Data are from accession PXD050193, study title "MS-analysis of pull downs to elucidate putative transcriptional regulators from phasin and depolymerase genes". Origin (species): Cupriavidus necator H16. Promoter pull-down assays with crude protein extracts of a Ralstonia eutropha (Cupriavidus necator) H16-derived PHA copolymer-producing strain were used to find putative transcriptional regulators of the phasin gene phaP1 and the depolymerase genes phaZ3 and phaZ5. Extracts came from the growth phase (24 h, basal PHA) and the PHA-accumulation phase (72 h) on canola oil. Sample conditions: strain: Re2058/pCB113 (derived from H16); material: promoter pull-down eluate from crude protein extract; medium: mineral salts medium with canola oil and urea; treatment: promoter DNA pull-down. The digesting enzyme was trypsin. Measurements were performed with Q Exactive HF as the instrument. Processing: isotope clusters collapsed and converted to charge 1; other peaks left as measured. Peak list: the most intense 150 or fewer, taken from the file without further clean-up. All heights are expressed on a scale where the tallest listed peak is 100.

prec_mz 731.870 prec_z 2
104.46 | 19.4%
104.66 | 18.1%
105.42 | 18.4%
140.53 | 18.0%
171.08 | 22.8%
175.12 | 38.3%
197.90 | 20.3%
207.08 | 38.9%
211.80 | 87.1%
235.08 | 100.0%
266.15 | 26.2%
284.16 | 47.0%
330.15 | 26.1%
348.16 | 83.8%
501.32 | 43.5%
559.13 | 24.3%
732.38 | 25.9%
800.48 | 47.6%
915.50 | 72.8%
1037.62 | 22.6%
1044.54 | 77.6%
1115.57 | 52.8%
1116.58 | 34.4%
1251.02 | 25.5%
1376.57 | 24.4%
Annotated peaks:
171.08 → b2-CH4SO
175.12 → y1
207.08 → a2
235.08 → b2
284.16 → b3-CH4SO
330.15 → b3-H2O
348.16 → b3
501.32 → y4
800.48 → y7
915.50 → y8
1044.54 → y9
1115.57 → y10
Peptide: M(ox)SLAEDGNKLNVR (99%)
Theoretical neutral mass: 1461.7246 Da
Share of listed intensity explained: 64%
Bond coverage: 7 of 12
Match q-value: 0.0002
Source protein: DUF2147 domain-containing protein (H16_A3181, Q0K6W5)